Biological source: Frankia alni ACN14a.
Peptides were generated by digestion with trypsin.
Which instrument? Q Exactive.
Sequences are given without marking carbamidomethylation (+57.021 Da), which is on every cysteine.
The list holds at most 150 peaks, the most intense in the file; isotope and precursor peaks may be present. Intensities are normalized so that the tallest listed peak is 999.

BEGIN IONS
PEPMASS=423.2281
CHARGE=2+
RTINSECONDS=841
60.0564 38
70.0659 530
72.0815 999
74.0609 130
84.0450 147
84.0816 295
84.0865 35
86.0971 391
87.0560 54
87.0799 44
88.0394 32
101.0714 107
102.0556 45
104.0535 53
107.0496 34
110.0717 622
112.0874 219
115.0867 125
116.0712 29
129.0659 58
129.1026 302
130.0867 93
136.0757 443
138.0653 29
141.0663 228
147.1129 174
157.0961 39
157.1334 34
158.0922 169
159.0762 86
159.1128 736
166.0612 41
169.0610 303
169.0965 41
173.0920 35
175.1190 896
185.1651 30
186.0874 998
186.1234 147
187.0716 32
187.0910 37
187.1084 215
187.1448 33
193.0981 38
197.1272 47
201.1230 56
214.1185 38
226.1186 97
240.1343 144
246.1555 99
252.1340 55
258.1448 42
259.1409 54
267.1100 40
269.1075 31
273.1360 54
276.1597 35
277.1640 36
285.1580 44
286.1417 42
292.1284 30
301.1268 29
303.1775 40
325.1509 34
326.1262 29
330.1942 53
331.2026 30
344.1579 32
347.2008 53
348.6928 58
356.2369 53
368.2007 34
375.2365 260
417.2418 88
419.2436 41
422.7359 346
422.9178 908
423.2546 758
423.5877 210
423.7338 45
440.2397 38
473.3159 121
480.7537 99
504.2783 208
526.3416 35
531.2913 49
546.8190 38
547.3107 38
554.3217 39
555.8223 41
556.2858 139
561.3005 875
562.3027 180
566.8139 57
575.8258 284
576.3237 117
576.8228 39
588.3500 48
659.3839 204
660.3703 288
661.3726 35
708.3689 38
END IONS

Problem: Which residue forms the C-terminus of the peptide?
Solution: R (arginine).

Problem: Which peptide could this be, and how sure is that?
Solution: {"ANVGEVTR": "99%"}

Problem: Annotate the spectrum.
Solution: 175.1190 y1 +R, 375.2365 y3 +VT, 504.2783 y4 +E, 561.3005 y5 +G, 660.3703 y6 +V, 186.0874 b2 +AN, 285.1580 b3 +V, 259.1409 y2-NH3, 169.0610 b2-NH3, 325.1509 b4-NH3, 158.0922 a2, 286.1417 int VGE, 72.0815 immonium V, 74.0609 immonium T, 84.0450 immonium E-H2O, 87.0560 immonium N, 102.0556 immonium E, 112.0874 immonium R-NH3, 187.0910 b2 13C, 562.3027 y5 13C, 661.3726 y6 13C

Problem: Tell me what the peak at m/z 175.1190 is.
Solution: The peak at m/z 175.1190 is the ion y1, which here means the last residue (R), charge 1+.

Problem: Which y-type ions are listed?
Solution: y1, y3, y4, y5 and y6.

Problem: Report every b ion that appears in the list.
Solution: b2 and b3.